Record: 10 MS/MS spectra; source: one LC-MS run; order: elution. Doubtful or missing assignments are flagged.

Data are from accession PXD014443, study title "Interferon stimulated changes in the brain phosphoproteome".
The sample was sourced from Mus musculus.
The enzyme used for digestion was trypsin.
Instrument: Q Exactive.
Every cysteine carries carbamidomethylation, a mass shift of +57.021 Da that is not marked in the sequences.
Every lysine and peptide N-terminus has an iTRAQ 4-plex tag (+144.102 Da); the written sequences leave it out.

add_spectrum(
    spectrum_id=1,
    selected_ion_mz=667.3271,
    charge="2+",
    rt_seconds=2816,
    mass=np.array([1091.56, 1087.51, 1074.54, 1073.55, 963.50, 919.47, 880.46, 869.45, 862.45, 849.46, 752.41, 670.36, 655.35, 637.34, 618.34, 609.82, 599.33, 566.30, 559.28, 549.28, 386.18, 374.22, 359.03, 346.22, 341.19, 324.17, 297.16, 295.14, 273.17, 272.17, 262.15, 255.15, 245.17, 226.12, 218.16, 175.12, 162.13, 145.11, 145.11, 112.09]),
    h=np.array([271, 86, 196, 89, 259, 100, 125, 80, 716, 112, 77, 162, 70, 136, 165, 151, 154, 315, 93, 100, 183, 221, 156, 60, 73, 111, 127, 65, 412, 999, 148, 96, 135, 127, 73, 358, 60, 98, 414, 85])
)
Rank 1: QTPQAPQS[Phospho]PR (high, 90%)
Formula: C50[13C]3H89N17[15N]O20P
Intensity explained: 67%
From protein: Nucleoprotein TPR (Tpr, F6ZDS4)
Peak assignments:
mz,ion
272.17,y2+
862.45,y8-H3PO4+
145.11,whole tag
273.17,b1+
175.12,y1+
566.30,y5-H3PO4+
963.50,y9-H3PO4+
374.22,b2+
618.34,parent-H3PO4++
670.36,b5+
599.33,b4+
637.34,y6-H3PO4+
245.17,a1+
226.12,internal PQ
297.16,internal PQA
255.15,y2-NH3+
112.09,R-NH3 immonium
341.19,y3-H3PO4+
346.22,a2+

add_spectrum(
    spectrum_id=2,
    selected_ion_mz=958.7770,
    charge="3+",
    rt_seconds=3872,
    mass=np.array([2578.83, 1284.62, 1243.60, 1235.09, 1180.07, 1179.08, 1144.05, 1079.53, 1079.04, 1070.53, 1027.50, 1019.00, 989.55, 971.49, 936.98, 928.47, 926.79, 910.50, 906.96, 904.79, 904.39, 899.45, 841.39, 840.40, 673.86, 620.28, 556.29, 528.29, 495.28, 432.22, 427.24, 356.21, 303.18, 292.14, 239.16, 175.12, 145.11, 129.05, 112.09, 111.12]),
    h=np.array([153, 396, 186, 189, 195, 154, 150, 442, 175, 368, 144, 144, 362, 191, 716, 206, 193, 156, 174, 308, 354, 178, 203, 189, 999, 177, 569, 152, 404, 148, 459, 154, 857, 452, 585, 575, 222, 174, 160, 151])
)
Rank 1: M[Oxidation]QAESQS[Phospho]PTNVDLEDKEREQR (high, 95%)
Formula: C107[13C]6H189N34[15N]2O47PS
Intensity explained: 60%
From protein: 182 kDa tankyrase-1-binding protein (Tnks1bp1, P58871)
Peak assignments:
mz,ion
673.86,y9++
303.18,y2+
936.98,y14++
175.12,y1+
556.29,b4-CH4SO+
427.24,b3-CH4SO+
292.14,b1+
495.28,y6++
989.55,y6+
904.39,b7-H3PO4+
145.11,whole tag
928.47,y14-NH3++
971.49,y15-H3PO4++
620.28,b4+
1079.04,y17-H3PO4++
112.09,R-NH3 immonium
356.21,b2-CH4SO+
1179.08,y19-H3PO4++
432.22,y3+

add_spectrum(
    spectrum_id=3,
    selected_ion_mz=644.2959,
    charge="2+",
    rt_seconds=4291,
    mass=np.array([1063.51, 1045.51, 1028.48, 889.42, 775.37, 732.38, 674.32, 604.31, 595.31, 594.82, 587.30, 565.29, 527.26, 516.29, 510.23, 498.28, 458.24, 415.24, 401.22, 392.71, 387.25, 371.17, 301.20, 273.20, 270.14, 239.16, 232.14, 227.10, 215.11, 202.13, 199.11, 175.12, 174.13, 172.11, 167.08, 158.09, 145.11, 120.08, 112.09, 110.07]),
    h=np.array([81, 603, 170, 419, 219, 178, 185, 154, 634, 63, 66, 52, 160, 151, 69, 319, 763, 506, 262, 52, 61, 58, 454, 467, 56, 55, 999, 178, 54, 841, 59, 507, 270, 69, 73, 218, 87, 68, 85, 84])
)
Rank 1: GVNTFS[Phospho]PEGR (very high, 99%)
Formula: C49[13C]3H83N15[15N]O20P
Intensity explained: 80%
From protein: Proteasome subunit alpha type-5 (Psma5, Q9Z2U1)
Peak assignments:
mz,ion
232.14,y2+
202.13,b1+
458.24,y4+
595.31,parent-H3PO4++
175.12,y1+
415.24,b3+
273.20,a2+
301.20,b2+
889.42,y8-H3PO4+
498.28,b4-H2O+
174.13,a1+
775.37,y7-H3PO4+
158.09,y1-NH3+
674.32,y6-H3PO4+
227.10,internal PE
732.38,b6-H3PO4+
527.26,y5-H3PO4+
516.29,b4+
145.11,whole tag
112.09,R-NH3 immonium
120.08,F immonium
387.25,a3+
199.11,internal PE-CO
215.11,y2-NH3+

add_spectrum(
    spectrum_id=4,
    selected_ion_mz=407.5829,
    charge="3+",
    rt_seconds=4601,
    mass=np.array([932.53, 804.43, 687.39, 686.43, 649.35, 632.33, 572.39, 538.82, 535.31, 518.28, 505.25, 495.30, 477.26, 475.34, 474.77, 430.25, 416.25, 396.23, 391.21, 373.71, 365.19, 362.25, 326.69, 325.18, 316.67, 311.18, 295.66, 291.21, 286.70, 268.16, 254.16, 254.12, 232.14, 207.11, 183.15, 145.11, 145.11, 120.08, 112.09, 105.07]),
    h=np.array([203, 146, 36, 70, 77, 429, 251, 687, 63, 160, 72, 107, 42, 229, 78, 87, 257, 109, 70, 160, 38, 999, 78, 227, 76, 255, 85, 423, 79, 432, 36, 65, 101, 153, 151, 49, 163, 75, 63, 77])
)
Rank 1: SFRNPLAK (very high, 99%)
Formula: C50[13C]6H93N15[15N]2O13
Intensity explained: 62%
From protein: Alpha-enolase (Eno1, P17182)
Peak assignments:
mz,ion
362.25,y2+
268.16,b3++
632.33,b4-NH3+
291.21,y1+
572.39,y4+
475.34,y3+
325.18,b4++
145.11,whole tag
373.71,b5++
518.28,b3-NH3+
495.30,y7++
232.14,b1+
430.25,b6++
286.70,y4++
649.35,b4+
316.67,b4-NH3++
120.08,F immonium
686.43,y5+
535.31,b3+
112.09,R-NH3 immonium
365.19,b5-NH3++

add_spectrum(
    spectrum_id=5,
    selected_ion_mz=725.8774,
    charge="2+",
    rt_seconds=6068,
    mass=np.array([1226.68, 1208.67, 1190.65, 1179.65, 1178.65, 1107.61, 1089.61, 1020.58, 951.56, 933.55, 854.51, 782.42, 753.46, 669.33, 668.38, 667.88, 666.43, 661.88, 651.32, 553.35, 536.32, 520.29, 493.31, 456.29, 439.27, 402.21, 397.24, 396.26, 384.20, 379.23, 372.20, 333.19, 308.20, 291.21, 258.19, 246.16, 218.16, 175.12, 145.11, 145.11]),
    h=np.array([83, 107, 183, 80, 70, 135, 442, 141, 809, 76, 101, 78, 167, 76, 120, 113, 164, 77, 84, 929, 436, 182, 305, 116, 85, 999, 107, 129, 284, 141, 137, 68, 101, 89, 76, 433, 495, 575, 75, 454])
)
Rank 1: TSS[Phospho]PTSLPPLAR (very high, 99%)
Formula: C57[13C]3H104N16[15N]O22P
Intensity explained: 71%
From protein: Eukaryotic translation initiation factor 4 gamma 3 (Eif4g3, Q80XI3)
Peak assignments:
mz,ion
402.21,b3-H3PO4+
553.35,y5+
951.56,y9+
175.12,y1+
218.16,a1+
145.11,whole tag
536.32,y5-NH3+
246.16,b1+
753.46,y7+
666.43,y6+
379.23,internal PPLA
1020.58,y10-H3PO4+
1107.61,b10-H3PO4+
456.29,y4+
308.20,internal LPP
854.51,y8+
439.27,y4-NH3+
1179.65,b11-H3PO4+ isotope
933.55,y9-H2O+
1178.65,b11-H3PO4+
333.19,b2+

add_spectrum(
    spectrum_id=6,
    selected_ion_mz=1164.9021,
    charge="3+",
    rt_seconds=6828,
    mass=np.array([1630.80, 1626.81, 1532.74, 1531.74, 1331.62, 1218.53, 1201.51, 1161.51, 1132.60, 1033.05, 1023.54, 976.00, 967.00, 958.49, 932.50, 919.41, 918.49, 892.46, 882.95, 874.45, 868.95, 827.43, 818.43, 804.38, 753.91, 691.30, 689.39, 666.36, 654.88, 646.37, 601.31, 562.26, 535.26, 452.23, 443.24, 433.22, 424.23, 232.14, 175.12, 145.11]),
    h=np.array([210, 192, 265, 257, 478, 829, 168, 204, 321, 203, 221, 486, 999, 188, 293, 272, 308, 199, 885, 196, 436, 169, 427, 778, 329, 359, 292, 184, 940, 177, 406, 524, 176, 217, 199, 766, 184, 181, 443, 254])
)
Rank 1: SGYTLVRKDS[Phospho]EEEVSLLGNQDIEEGNSR (very high, 99%)
Formula: C137[13C]6H235N40[15N]2O57P
Intensity explained: 72%
From protein: V-type proton ATPase 116 kDa subunit a 2 (Atp6v0a2, P15920)
Peak assignments:
mz,ion
654.88,b9++
882.95,b13-H3PO4++
1218.53,y11+
804.38,y7+
433.22,y4+
562.26,y5+
976.00,b15-H3PO4++
1331.62,y12+
175.12,y1+
818.43,b12-H3PO4++
691.30,y6+
753.91,b11-H3PO4++
932.50,b14-H3PO4++
689.39,b10-H3PO4++
919.41,y8+
1532.74,y14+ isotope
1531.74,y14+
145.11,whole tag
452.23,b3+
1630.80,y15+
1161.51,y10+
424.23,a3+
666.36,b5+
232.14,b1+
646.37,b9-NH3++
535.26,b4-H2O+
1201.51,y11-NH3+

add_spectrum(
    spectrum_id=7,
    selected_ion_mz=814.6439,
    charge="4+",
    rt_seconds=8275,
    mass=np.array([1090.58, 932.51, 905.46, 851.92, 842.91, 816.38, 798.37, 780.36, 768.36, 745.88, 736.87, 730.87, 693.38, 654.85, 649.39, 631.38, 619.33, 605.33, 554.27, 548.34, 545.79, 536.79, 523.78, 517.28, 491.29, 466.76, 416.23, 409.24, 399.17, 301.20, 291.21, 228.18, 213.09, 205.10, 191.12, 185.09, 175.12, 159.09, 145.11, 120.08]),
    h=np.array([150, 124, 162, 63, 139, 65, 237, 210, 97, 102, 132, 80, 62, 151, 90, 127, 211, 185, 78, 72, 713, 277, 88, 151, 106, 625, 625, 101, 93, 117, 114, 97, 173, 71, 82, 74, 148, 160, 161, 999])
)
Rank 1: MKTPADTGFAFPDWAYKPESS[Phospho]PGSR (moderate, 80%) / MKTPADTGFAFPDWAYKPES[Phospho]SPGSR (very low, 15%)
From protein: ETS domain-containing transcription factor ERF (Erf, P70459)
Peak assignments under the best match:
mz,ion
120.08,F immonium
545.79,b8++
416.23,y4+
466.76,b6++
536.79,b8-H2O++
798.37,y8-H3PO4+
619.33,b9++
213.09,internal PD
905.46,internal PDWAYK
145.11,whole tag
159.09,W immonium
654.85,b10++
517.28,b7++
1090.58,b8+
175.12,y1+
631.38,b3-H2O+
932.51,b6+
745.88,y12-H3PO4++
409.24,b5++
399.17,internal PDW
649.39,b3+
185.09,internal PD-CO
548.34,b2+
205.10,internal GF
851.92,y14-H3PO4++
693.38,internal WAYK

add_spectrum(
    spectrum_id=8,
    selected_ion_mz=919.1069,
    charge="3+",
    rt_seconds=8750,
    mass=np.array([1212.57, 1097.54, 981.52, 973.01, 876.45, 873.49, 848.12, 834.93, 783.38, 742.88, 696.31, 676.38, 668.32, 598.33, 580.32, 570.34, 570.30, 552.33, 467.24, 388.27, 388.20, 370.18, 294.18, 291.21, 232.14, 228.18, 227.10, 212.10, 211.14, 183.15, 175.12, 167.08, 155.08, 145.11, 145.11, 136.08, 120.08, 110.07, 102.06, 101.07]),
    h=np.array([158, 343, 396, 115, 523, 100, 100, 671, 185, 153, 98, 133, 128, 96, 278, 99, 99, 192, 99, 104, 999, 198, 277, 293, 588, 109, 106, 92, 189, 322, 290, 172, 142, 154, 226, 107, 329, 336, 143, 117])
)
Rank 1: SSS[Phospho]PIPLT[Phospho]PSKDGSAVFAGFEGR (moderate, 70%) / SS[Phospho]SPIPLT[Phospho]PSKDGSAVFAGFEGR (very low, 15%) / S[Phospho]SSPIPLT[Phospho]PSKDGSAVFAGFEGR (very low, 5%)
From protein: MSL complex subunit 3 (Msl3, Q9WVG9)
Peak assignments under the best match:
mz,ion
388.20,b3-H3PO4+
834.93,y15++
232.14,b1+
876.45,y16-H3PO4++
981.52,y18-H3PO4++
1097.54,y11+
120.08,F immonium
183.15,internal PI-CO
175.12,y1+
145.11,whole tag
211.14,internal PI
783.38,y7+
1212.57,y12+
742.88,y13++
102.06,E immonium
668.32,a5+
696.31,b5+
598.33,b5-H3PO4+

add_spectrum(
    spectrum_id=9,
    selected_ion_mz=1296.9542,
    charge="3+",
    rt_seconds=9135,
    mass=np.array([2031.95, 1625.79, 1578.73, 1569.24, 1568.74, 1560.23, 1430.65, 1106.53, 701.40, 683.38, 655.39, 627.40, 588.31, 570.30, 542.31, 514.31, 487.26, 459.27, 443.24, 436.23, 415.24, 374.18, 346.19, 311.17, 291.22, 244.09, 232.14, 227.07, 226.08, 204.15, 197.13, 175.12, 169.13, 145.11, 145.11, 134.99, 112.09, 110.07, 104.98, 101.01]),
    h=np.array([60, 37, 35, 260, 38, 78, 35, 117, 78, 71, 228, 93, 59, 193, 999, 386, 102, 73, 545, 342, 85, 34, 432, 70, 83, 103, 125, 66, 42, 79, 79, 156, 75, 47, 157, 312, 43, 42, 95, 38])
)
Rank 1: SNPVIPISSSNHSARS[Phospho]PFEGAVTESQSLFSDNFR (very low, 25%) / SNPVIPIS[Phospho]SSNHSARSPFEGAVTESQSLFSDNFR (very low, 10%) / SNPVIPISS[Phospho]SNHSARSPFEGAVTESQSLFSDNFR (very low, 5%) / SNPVIPISSS[Phospho]NHSARSPFEGAVTESQSLFSDNFR (very low, 5%) / something else (low, 55%)
Peak assignments under the best match:
mz,ion
542.31,b4+
443.24,b3+
346.19,b2+
514.31,a4+
436.23,y3+
655.39,b5+
145.11,whole tag
175.12,y1+
232.14,b1+
627.40,a5+
415.24,a3+
204.15,a1+
197.13,internal PV
169.13,internal PV-CO
311.17,internal NPV
112.09,R-NH3 immonium
110.07,H immonium
1568.74,y29-H3PO4++
1430.65,y12+

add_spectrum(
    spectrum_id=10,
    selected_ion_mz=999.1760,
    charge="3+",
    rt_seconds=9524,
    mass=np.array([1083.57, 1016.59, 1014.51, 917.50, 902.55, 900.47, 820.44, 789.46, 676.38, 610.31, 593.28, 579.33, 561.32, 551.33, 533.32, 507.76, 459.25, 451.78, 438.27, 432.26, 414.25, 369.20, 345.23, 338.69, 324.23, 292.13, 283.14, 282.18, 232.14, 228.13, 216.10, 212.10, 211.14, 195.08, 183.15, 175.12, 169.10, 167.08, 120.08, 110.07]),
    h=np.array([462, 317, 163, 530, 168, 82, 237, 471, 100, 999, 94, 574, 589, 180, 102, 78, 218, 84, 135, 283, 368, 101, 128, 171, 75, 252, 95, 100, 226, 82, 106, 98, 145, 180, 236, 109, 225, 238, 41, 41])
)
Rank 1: SLSFPILNPALSQSSQPS[Phospho]PPLPGSHGR (very high, 98%)
Formula: C127[13C]3H208N36[15N]O42P
Intensity explained: 86%
From protein: RING finger protein 214 (Rnf214, Q8BFU3)
Peak assignments:
mz,ion
610.31,y6+
561.32,b4-H2O+
579.33,b4+
917.50,y9+
789.46,b6+
1083.57,y11-H3PO4+
414.25,b3-H2O+
1016.59,b8+
432.26,b3+
820.44,y8+
183.15,internal PI-CO
232.14,b1+
169.10,internal PA
459.25,y9++
551.33,a4+
902.55,b7+
211.14,internal PI
438.27,internal PILN
345.23,b2+
175.12,y1+
216.10,internal SQ
369.20,y3+
676.38,b5+
282.18,internal PAL
212.10,internal NP
283.14,internal NPA
593.28,y6-NH3+
228.13,internal LN
900.47,y9-NH3+
324.23,internal PIL
110.07,H immonium
120.08,F immonium